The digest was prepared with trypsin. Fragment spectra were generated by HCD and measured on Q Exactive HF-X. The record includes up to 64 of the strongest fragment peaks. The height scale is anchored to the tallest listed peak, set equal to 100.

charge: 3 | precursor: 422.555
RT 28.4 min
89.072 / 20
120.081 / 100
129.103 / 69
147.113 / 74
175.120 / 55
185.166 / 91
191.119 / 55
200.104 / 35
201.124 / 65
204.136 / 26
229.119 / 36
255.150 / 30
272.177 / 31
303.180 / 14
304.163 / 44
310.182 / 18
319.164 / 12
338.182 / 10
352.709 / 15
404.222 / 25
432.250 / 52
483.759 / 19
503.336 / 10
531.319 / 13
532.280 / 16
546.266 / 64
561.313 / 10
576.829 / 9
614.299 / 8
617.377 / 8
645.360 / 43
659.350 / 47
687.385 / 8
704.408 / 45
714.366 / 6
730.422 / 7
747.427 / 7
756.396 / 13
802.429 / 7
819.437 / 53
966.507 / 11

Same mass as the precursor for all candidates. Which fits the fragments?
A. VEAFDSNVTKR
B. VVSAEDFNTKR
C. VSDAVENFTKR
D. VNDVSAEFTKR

Option A.

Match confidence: 99%
Fragment assignments:
120.081 imm. F
175.120 y1
201.124 a2
229.119 b2
352.709 y6²⁺
483.759 y8²⁺
503.336 y4
546.266 b10²⁺
617.377 y5
687.385 y6-NH3
704.408 y6
819.437 y7
966.507 y8